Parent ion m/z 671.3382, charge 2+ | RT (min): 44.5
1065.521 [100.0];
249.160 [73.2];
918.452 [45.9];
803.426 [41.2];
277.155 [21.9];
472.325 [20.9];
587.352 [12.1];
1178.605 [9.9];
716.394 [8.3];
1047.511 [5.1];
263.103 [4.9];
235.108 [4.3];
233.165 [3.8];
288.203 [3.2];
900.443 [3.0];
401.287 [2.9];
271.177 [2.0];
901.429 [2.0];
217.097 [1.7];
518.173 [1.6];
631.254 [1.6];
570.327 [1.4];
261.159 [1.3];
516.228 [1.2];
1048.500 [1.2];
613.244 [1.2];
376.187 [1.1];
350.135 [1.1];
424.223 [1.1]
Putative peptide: YLFDSEDALIR [very strong]
PTMs: none; Formula: C61H92N14O20; Mass error: +0.5 ppm; Intensity explained: 98%; Bond coverage: 9 of 10; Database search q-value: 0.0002; Protein: ATP-dependent Clp protease, ATP-binding subunit ClpC (clpC, Q8KFX9); Protein's organism: Chlorobaculum tepidum; Observed mass: 1340.662 Da; Order not shown by the fragments: I10-R11
Annotation:
* 288.203 = y2
* 401.287 = y3
* 472.325 = y4
* 587.352 = y5
* 716.394 = y6
* 803.426 = y7
* 918.452 = y8
* 1065.521 = y9
* 1178.605 = y10
* 277.155 = b2
* 424.223 = b3
* 271.177 = y2-NH3
* 570.327 = y5-NH3
* 900.443 = y8-H2O
* 901.429 = y8-NH3
* 1047.511 = y9-H2O
* 1048.500 = y9-NH3
* 249.160 = a2
* 233.165 = internal LF-CO
* 235.108 = internal FD-CO
* 261.159 = internal LF
* 263.103 = internal FD
* 350.135 = internal FDS
* 376.187 = internal LFD

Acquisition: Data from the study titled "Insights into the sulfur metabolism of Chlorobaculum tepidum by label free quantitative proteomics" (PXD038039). Organism of origin: Chlorobaculum tepidum TLS. Sample details: material: extracellular sulfur globules; time: 20 hours post incubation. The proteins underwent trypsin digestion. The technique used to fragment the peptides was HCD.